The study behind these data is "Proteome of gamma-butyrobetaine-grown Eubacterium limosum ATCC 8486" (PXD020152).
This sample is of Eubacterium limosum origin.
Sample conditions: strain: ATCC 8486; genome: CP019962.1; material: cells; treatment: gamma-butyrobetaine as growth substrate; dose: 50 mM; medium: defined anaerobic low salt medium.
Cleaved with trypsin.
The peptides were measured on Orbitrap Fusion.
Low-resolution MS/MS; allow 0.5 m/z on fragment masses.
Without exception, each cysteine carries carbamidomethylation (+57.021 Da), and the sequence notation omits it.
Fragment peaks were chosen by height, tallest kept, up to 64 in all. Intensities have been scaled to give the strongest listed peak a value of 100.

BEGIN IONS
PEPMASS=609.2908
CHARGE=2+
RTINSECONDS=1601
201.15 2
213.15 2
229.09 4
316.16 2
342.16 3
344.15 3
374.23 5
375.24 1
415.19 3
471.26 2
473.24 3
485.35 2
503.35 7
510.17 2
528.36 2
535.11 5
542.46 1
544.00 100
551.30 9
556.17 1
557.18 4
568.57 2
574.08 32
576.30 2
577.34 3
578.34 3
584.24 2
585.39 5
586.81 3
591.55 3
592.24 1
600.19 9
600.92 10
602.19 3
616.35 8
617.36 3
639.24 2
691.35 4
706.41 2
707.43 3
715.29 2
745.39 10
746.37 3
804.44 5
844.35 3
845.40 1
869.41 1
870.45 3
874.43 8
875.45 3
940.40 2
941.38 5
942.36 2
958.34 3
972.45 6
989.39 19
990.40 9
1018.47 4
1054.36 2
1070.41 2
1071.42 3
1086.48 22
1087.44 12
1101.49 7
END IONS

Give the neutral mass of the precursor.
It comes to 1216.567 Da, via (m/z − 1.00728) × 2.

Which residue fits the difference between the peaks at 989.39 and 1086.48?
gap=97.09; residue=proline (P); residue mass=97.05

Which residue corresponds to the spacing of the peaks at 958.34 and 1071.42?
Gap of 113.08 observed, consistent with residue mass 113.08 for leucine or isoleucine (L/I).

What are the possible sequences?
{"MPDEELENIK": 0.99}

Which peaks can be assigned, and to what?
201.15 [a2] | 229.09 [b2] | 316.16 [a3] | 344.15 [b3] | 374.23 [y3] | 375.24 [y3 iso1] | 473.24 [b4] | 503.35 [y4] | 544.00 [y9²⁺] | 584.24 [b5-H2O] | 600.19 [prec-H2O²⁺] | 602.19 [b5] | 616.35 [y5] | 617.36 [y5 iso1] | 715.29 [b6] | 745.39 [y6] | 746.37 [y6 iso1] | 844.35 [b7] | 845.40 [b7 iso1] | 874.43 [y7] | 875.45 [y7 iso1] | 940.40 [b8-H2O] | 941.38 [b8-NH3] | 942.36 [b8-NH3 iso1] | 958.34 [b8] | 972.45 [y8-NH3] | 989.39 [y8] | 990.40 [y8 iso1] | 1071.42 [b9] | 1086.48 [y9] | 1087.44 [y9 iso1]